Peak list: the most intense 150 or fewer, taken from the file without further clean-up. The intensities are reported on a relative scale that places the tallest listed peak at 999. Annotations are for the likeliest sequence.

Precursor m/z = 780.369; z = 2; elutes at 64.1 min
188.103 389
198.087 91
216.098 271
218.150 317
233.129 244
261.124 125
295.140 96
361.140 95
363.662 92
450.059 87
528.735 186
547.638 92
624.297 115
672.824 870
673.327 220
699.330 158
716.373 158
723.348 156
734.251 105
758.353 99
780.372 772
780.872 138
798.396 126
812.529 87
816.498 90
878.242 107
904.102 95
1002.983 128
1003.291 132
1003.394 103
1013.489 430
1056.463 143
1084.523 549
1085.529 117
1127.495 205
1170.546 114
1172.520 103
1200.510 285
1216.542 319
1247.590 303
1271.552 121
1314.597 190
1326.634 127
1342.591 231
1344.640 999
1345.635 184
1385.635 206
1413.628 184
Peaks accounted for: 218.15 = y2 +AK; 699.33 = y7; 798.40 = y8 +V; 1013.49 = y10 +SQ; 1084.52 = y11 +A; 1247.59 = y12 +Y; 624.30 = y12^2; 1344.64 = y13 +P; 672.82 = y13^2; 723.35 = y14^2 +T; 216.10 = b2 +NT; 1200.51 = b11; 1271.55 = b12 +A; 1342.59 = b13 +A; 1413.63 = b14 +A; 1326.63 = y13-H2O; 198.09 = b2-H2O; 295.14 = b3-H2O; 188.10 = a2; 1172.52 = a11; 1314.60 = a13; 1385.64 = a14; 780.37 = prec^2; 233.13 = internal-PY-CO; 261.12 = internal-PY; 673.33 = y13^2+i; 780.87 = prec^2+i; 1085.53 = y11+i; 1345.64 = y13+i
Proposed sequence: NTPYASQVTSEAAAK, carrying a sodium ion in place of a proton (+21.982 Da) at an undetermined site
Assignment confidence: 0.90
Protein: Small ribosomal subunit protein uS11 (rpsK, Q8KAJ6); Protein positions: 56-70; Organism: Chlorobaculum tepidum; Neutral mass: 1558.723 Da

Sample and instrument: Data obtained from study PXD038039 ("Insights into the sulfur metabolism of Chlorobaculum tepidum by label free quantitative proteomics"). Sample source (organism): Chlorobaculum tepidum TLS. Proteolysis was carried out with trypsin. Fragmentation: HCD.